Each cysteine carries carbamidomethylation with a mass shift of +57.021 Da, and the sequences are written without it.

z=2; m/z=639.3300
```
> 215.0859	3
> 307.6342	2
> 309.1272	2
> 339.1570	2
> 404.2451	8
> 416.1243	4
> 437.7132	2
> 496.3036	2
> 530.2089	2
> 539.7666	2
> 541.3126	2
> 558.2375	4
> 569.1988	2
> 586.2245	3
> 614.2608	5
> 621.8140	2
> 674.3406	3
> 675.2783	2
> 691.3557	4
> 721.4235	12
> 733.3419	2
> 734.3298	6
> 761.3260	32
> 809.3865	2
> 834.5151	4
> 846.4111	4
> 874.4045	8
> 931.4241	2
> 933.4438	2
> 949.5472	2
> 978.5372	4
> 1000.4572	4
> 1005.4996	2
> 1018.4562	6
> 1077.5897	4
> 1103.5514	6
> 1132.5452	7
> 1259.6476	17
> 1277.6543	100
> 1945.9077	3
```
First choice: M(ox)AE(-h2o)NLGFLGSLK (prob. 60%); else anything else (prob. 40%)
Measured neutral mass: 1276.645 Da
Fragment ions: y4 at 404.2451; y7 at 721.4235; y8 at 834.5151; b6 at 614.2608; b7 at 761.3260; b8 at 874.4045; b9 at 931.4241; b10 at 1018.4562; b10-H2O at 1000.4572; a8 at 846.4111; parent at 1277.6543

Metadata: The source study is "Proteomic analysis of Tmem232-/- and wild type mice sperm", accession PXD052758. Organism(s): Mus musculus. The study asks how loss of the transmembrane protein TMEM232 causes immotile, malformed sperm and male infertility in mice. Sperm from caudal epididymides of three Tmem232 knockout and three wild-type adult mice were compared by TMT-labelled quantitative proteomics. The sample: material: sperm from caudal epididymis; time: 8 weeks old; multiplexed genotypes: Tmem232 knockout and wild type. Proteins were subjected to digestion with trypsin. The spectra were recorded on timsTOF Pro. Where isotope peaks gave a fragment's charge, it was converted to its singly charged m/z.